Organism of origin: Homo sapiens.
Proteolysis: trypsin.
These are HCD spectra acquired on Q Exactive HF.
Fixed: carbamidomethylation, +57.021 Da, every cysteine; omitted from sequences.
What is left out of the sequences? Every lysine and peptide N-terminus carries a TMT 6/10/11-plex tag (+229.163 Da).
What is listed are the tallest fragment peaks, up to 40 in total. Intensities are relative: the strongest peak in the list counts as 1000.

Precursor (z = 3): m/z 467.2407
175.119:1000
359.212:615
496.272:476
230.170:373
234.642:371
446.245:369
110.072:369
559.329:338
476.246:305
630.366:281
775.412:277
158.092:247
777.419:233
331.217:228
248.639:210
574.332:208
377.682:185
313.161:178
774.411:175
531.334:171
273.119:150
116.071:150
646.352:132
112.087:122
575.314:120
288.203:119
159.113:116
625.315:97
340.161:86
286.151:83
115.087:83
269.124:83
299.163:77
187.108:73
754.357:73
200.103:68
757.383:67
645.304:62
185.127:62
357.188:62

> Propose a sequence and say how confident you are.
EHEEAVSVDR
ID confidence: almost certain, 99%

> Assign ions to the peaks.
110.072 immonium H, 112.087 immonium R-NH3, 158.092 y1-NH3, 159.113 internal-VS-CO, 175.119 y1, 187.108 internal-VS, 230.170 intact tag, 248.639 b2++, 273.119 y2-NH3, 313.161 b3++, 331.217 a1, 359.212 b1, 377.682 b4++, 476.246 y4, 496.272 b2, 575.314 y5, 625.315 b3, 646.352 y6, 754.357 b4, 757.383 y7-H2O

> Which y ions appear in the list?
y1, y4, y5 and y6.

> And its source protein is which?
S-methyl-5'-thioadenosine phosphorylase (MTAP, Q13126), residues 226 to 235.